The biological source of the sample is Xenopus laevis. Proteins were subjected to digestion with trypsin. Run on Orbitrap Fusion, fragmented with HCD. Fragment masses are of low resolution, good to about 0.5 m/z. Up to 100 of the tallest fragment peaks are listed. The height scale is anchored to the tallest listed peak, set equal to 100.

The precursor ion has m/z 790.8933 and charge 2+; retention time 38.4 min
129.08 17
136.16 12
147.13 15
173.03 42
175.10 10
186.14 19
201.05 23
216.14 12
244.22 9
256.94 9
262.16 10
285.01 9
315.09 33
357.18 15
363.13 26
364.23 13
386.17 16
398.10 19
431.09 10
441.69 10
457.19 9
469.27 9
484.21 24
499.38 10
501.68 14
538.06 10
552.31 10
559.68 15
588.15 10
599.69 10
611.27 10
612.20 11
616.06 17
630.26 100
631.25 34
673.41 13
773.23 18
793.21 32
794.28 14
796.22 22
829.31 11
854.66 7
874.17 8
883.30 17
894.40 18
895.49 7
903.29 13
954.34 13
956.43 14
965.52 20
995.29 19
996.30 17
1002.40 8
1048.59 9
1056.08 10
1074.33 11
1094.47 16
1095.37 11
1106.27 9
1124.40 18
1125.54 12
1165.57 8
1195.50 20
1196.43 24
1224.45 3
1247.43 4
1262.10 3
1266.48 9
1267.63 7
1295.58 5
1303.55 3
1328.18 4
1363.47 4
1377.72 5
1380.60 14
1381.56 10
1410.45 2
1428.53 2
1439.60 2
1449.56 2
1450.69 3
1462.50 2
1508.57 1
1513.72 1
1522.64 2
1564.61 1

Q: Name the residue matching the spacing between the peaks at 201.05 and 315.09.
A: Delta = 114.04; match: asparagine (N) (residue mass 114.04).

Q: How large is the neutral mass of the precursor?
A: Computed: 1579.772 Da. Method: (m/z − 1.00728) × 2.

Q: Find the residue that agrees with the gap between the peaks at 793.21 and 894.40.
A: It works out to 101.19, which fits threonine (T) (residue mass 101.05).

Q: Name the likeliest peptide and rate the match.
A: SINTAEATYPGITDK (firm, 99%)

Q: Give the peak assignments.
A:
129.08 → y1-H2O
136.16 → imm Y
147.13 → y1
173.03 → a2
201.05 → b2
262.16 → y2
315.09 → b3
363.13 → y3
398.10 → b4-H2O
469.27 → b5-H2O
588.15 → a6
630.26 → y6
631.25 → y6 13C
793.21 → y7
794.28 → y7 13C
894.40 → y8
895.49 → y8 13C
965.52 → y9
1094.47 → y10
1095.37 → y10 13C
1165.57 → y11
1266.48 → y12
1267.63 → y12 13C
1363.47 → y13-NH3
1380.60 → y13
1381.56 → y13 13C

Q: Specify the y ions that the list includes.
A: y1, y2, y3, y6, y7, y8, y9, y10, y11, y12 and y13.